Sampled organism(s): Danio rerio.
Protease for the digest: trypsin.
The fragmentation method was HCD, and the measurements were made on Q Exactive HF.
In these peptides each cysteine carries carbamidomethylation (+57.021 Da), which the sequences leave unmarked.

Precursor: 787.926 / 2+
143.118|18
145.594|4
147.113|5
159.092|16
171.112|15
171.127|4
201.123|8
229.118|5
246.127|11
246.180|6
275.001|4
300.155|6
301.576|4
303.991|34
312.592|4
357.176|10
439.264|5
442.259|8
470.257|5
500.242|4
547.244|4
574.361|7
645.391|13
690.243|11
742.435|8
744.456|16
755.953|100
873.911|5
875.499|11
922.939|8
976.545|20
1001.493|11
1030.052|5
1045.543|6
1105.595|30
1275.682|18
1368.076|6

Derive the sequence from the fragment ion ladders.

At charge 2+, a precursor m/z of 787.926 gives a neutral mass of 1573.837 Da.

y series, read from the C-terminus, beginning at water plus a proton (19.018):
y1 147.113: +128.095 = K
y2 246.180: +99.067 = V
y? 574.361: +328.181 = an unread stretch
y? 645.391: +71.030 = A
y? 744.456: +99.065 = V
y? 875.499: +131.043 = M
y? 976.545: +101.046 = T
y? 1105.595: +129.050 = E
y? 1275.682: +170.087 = a gap that fits A + V, or G + L/I (order open)
Intact peptide (MH+) less the final y ion: 299.16 = a gap that fits L/I + W (order open)

The b-ion series, read from the N-terminus, with a start of 1.007 (one proton):
b2 171.112: +170.105 = a gap that fits A + V, or G + L/I (order open)
b3 300.155: +129.043 = E
b4 357.176: +57.021 = G
b5 470.257: +113.081 = L/I
b? 1001.493: +531.236 = an unread stretch

That gives (170.105 Da)EGLETMVA(328.181 Da)VK; these steps do not settle the rest. Each L may be isoleucine.

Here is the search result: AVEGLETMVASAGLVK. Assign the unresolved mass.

AV accounts for the 170.105 gap (calc. 170.106).
SAGL accounts for the 328.181 gap (calc. 328.175).
The whole peptide comes to 1573.839 Da, against 1573.837 measured.

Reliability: very high, 99%
Assignments: a2+ 143.118 | y1+ 147.113 | b2+ 171.112 | internal-VE-CO 201.123 | internal-VE 229.118 | y2+ 246.180 | b3+ 300.155 | b4+ 357.176 | b5+ 470.257 | y6+ 574.361 | y7+ 645.391 | y8+ 744.456 | y9+ 875.499 | y10+ 976.545 | b10+ 1001.493 | y11+ 1105.595 | y13+ 1275.682